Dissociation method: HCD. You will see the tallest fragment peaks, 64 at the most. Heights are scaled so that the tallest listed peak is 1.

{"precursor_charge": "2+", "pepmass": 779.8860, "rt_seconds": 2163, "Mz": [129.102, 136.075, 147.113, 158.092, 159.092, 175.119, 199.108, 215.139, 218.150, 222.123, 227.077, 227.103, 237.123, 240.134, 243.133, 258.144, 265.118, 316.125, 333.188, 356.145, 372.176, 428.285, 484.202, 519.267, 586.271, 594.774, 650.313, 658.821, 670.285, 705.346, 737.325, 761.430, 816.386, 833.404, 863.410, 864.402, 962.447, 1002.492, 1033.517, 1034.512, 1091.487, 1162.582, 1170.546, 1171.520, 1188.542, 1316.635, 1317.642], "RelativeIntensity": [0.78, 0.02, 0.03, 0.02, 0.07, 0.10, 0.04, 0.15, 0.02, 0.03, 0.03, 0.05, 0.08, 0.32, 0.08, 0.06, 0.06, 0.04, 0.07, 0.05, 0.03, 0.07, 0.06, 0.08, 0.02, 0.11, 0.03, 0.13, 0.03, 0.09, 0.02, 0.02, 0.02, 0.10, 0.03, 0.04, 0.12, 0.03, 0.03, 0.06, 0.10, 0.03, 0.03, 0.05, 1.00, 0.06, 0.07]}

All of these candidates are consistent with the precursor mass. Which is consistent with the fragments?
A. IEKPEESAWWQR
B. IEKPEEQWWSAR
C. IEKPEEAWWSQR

Choose B, IEKPEEQWWSAR. Matches among the b and y ions: 9 for A, 12 for B and 9 for C.

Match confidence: high
Marked peaks: 1188.542: y9, 240.134: internal EK-H2O, 215.139: a2, 658.821: y10++, 962.447: y7, 594.774: y9++, 1091.487: y8, 833.404: y6, 175.119: y1, 705.346: y5, 519.267: y4, 243.133: b2, 1317.642: y10 13C, 333.188: y3, 159.092: imm. W, 484.202: internal PEEQ, 1316.635: y10, 258.144: internal EK, 227.103: internal PE, 1171.520: y9-NH3, 356.145: internal PEE, 199.108: internal PE-CO, 670.285: internal PEEQW, 650.313: y10-NH3++, 158.092: y1-NH3